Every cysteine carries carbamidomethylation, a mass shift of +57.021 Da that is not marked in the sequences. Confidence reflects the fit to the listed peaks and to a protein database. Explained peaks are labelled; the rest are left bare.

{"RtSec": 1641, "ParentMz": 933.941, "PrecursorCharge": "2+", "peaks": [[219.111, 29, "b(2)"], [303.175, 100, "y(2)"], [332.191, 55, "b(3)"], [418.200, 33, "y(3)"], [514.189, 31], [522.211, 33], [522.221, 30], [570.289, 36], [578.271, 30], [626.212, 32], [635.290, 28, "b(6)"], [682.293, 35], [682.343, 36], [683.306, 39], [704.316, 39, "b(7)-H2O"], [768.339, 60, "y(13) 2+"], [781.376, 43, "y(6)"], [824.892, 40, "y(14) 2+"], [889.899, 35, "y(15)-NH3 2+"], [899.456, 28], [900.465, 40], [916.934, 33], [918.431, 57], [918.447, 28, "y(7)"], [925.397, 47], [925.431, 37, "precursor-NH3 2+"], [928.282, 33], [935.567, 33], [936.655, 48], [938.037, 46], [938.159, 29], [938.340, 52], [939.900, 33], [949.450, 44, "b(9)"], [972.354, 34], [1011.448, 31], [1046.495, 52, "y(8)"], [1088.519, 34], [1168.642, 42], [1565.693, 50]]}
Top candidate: AFLSESSVQHVTYDQR (high)
Modifications: none; Elemental formula: C81H123N23O28; Monoisotopic mass: 1865.8908 Da; Cleavages seen: 8 of 15; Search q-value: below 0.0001; Stretches of unproven order: A1-F2, S4-S6, S7-V8, V11-Y13, Q15-R16

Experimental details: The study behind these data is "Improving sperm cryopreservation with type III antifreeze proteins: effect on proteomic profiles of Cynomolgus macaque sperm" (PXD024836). The sample: organism: Macaca fascicularis; material: sperm. The digestion used trypsin. For these measurements the instrument was timsTOF Pro.